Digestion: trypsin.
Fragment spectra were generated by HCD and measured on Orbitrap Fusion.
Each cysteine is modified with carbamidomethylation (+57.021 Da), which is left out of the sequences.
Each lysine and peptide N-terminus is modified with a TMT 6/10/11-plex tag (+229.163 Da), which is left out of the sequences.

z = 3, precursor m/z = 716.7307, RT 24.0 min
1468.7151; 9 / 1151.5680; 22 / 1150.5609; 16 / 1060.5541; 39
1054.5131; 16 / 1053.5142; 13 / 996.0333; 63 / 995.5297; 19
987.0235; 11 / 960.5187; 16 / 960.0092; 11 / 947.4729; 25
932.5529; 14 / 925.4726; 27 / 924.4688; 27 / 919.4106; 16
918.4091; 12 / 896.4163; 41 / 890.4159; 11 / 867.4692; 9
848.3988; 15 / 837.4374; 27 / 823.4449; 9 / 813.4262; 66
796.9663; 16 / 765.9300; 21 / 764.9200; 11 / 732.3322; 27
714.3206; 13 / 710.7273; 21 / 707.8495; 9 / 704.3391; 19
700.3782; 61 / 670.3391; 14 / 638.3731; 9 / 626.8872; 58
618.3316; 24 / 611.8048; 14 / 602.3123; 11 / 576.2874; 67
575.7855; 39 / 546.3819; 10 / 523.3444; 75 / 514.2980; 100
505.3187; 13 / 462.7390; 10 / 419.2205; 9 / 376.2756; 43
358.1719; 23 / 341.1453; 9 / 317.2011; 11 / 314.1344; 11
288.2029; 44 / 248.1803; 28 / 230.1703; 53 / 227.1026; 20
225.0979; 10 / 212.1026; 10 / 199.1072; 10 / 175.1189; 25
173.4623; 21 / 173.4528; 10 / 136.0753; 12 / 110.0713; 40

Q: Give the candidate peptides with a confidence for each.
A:
* SVSDYDGKLSN[+0.9840]FK (0.99)

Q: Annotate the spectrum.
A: immonium Y = 136.0753, intact tag = 230.1703, b1 = 317.2011, y1 = 376.2756, y2 = 523.3444, b4 = 618.3316, y7++ = 626.8872, y3 = 638.3731, prec-H2O+++ = 710.7273, y9++ = 765.9300, b11++ = 813.4262, y10++ = 823.4449, b6 = 896.4163

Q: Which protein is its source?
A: Protein disulfide-isomerase (P4HB, P07237), residues 264 to 276.